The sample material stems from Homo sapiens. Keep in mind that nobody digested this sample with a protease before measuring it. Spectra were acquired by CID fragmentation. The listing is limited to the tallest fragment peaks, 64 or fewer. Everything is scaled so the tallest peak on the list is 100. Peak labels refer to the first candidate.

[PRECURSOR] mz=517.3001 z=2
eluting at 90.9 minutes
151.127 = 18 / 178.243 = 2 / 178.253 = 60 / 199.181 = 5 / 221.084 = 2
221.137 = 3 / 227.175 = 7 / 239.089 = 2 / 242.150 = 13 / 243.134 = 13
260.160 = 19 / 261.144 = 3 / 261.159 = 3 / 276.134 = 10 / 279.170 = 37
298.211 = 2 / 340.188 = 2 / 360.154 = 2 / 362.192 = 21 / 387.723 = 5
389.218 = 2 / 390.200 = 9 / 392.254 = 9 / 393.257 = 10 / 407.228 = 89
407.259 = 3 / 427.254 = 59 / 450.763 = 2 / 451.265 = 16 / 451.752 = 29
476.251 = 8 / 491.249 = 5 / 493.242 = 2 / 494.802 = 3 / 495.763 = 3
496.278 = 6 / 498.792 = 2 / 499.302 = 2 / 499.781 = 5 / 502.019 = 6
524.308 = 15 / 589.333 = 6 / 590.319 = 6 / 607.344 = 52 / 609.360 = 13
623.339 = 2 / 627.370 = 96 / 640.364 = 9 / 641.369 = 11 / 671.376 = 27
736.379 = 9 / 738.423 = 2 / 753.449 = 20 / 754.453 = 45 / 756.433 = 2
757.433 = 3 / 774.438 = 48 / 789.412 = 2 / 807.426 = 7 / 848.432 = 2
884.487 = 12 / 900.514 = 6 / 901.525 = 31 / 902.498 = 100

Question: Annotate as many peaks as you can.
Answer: 260.16 (y2) | 407.23 (y3) | 607.34 (y5) | 736.38 (y6) | 807.43 (y7) | 227.18 (b2) | 298.21 (b3) | 427.25 (b4) | 627.37 (b6) | 774.44 (b7) | 902.50 (b8) | 242.15 (y2-H2O) | 243.13 (y2-NH3) | 389.22 (y3-H2O) | 390.20 (y3-NH3) | 589.33 (y5-H2O) | 590.32 (y5-NH3) | 789.41 (y7-H2O) | 496.28 (b5-H2O) | 609.36 (b6-H2O) | 756.43 (b7-H2O) | 884.49 (b8-H2O) | 199.18 (a2) | 261.16 (internal LF) | 276.13 (internal FQ) | 476.25 (internal SLFQ)

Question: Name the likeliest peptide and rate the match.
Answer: LLAESLFQL
Confidence: almost certain, 99%
Looks chimeric with: IIADNIIFL, 2+, precursor 516.31. Ions: 279.17 (y2) | 392.25 (y3) | 640.36 (b6) | 753.45 (b7) | 900.51 (b8)